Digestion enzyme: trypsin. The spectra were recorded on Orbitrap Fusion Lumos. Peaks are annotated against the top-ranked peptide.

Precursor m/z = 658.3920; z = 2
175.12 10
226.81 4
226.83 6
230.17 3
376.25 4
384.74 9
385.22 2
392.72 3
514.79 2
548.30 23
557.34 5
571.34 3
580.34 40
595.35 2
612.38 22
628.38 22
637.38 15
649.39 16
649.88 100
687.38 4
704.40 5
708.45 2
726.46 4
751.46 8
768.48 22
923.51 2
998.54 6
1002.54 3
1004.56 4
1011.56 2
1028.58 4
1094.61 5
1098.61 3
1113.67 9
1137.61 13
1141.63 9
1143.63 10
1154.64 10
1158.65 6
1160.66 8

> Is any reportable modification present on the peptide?
Yep: a TMTpro tag on the N-terminus.

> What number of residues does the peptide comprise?
Length: 9 residues.

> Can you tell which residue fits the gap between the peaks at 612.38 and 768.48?
The gap equals 156.10 and corresponds to arginine (R), which has a residue mass of 156.10.

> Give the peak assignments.
175.12 (y1), 376.25 (b1), 384.74 (y6^2), 385.22 (y3-NH3), 392.72 (b5-NH3^2), 514.79 (b7^2), 548.30 (b3), 571.34 (b8^2), 595.35 (y5-NH3), 612.38 (y5), 649.39 (prec-H2O^2), 649.88 (prec-NH3^2), 687.38 (b4-NH3), 704.40 (b4), 751.46 (y6-NH3), 768.48 (y6), 923.51 (y8-NH3), 1011.56 (b7-NH3), 1028.58 (b7)

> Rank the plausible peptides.
1) [TMTpro]-AGDRPINLR - 99%

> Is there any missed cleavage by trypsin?
None were missed.

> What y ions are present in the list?
y1, y5 and y6.

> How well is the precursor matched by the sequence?
Calculated m/z 658.3919 implies an error of +0.1 ppm.

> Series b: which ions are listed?
b1, b3, b4, b7 and b8.